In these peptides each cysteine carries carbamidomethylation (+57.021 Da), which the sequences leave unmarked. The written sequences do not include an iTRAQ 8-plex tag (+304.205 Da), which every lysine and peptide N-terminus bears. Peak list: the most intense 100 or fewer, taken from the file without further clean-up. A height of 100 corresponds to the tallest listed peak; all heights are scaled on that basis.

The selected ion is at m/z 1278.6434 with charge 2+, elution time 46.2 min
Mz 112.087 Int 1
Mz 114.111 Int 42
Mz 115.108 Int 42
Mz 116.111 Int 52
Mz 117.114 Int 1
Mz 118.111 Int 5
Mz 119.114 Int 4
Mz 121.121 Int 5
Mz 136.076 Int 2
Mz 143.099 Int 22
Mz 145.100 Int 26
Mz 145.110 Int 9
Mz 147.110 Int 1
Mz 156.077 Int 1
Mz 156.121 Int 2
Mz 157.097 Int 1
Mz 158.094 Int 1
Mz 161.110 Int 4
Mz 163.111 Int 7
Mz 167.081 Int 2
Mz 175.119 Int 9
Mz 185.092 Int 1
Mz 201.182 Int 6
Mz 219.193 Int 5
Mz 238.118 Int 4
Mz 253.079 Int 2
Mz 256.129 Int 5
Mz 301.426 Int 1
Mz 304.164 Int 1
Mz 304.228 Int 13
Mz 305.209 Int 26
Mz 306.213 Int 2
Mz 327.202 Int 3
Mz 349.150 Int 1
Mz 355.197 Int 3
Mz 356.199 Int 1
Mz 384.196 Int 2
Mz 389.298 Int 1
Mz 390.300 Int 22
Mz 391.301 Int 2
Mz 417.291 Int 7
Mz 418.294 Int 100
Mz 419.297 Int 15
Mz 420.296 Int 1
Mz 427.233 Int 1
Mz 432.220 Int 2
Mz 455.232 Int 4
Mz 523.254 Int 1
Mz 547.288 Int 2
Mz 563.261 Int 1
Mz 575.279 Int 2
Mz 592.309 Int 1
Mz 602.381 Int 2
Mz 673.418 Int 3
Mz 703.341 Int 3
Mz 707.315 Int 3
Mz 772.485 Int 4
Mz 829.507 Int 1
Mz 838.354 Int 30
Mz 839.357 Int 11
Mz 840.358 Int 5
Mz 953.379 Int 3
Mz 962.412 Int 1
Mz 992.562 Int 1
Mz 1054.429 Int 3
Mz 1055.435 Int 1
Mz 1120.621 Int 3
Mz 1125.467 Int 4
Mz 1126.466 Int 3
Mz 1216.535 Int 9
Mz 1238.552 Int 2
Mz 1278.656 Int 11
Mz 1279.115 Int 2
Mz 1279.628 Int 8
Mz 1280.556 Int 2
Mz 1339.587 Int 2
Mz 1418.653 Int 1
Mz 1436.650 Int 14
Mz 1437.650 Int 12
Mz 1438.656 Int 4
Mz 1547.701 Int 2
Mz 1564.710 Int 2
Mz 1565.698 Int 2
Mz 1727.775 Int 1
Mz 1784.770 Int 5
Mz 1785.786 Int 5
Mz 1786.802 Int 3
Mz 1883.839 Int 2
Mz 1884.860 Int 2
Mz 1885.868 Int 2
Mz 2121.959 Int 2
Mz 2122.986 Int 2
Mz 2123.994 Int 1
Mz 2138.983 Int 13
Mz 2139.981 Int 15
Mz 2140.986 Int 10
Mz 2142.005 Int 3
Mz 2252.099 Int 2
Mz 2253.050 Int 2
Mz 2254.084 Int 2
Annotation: 112.09: Imm-R-NH3, 114.11: reporter ion, 115.11: reporter ion, 116.11: reporter ion, 117.11: reporter ion, 118.11: reporter ion, 119.11: reporter ion, 121.12: reporter ion, 136.08: Imm-Y, 157.10: int VG, 158.09: y1-NH3+, 167.08: int PS-H2O, 175.12: y1+, 185.09: int PS, 238.12: int PSA-H2O, 256.13: int PSA, 304.16: y2+, 349.15: int GYQ, 355.20: int PSAV, 356.20: int PSAV M+1, 390.30: a1+, 391.30: a1+ M+1, 418.29: b1+, 419.30: b1+ M+1, 420.30: b1+ M+2, 432.22: y3+, 563.26: y4+, 575.28: int PSAVGY, 602.38: b3+, 673.42: b4+, 707.32: y6+, 772.49: b5+, 829.51: b6+, 838.35: y7+, 839.36: y7+ M+1, 840.36: y7+ M+2, 953.38: y8+, 992.56: b7+, 1054.43: y9+, 1055.44: y9+ M+1, 1120.62: b8+, 1125.47: y10+, 1126.47: y10+ M+1, 1238.55: y11+, 1339.59: y12+, 1418.65: y13-H2O+, 1436.65: y13+, 1437.65: y13+ M+1, 1438.66: y13+ M+2, 1564.71: y14+, 1727.78: y15+, 2121.96: y20-NH3+, 2138.98: y20+, 2139.98: y20+ M+1, 2140.99: y20+ M+2, 2142.01: y20+ M+3
Candidate: IPSAVGYQPTLATDMGSMQER
Confidence: almost certain
Modified residues: only the fixed ones
Molecular formula: C102[13C]7H178N29[15N]O36S2
Calculated monoisotopic mass: 2555.2667 Da
Error: +2.2 ppm
Explained intensity: 69%
Bonds covered: 18 of 20
Observed mass: 2555.272 Da
Order not fixed by the main ion series: P2-S3, G16-S17

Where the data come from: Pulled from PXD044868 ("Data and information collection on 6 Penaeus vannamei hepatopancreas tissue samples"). Species of origin: Penaeus vannamei. The sample: material: hepatopancreas; treatment: white spot syndrome virus infection; time: 12 h post infection. Proteins were digested with trypsin. Analysis was carried out on Q Exactive HF.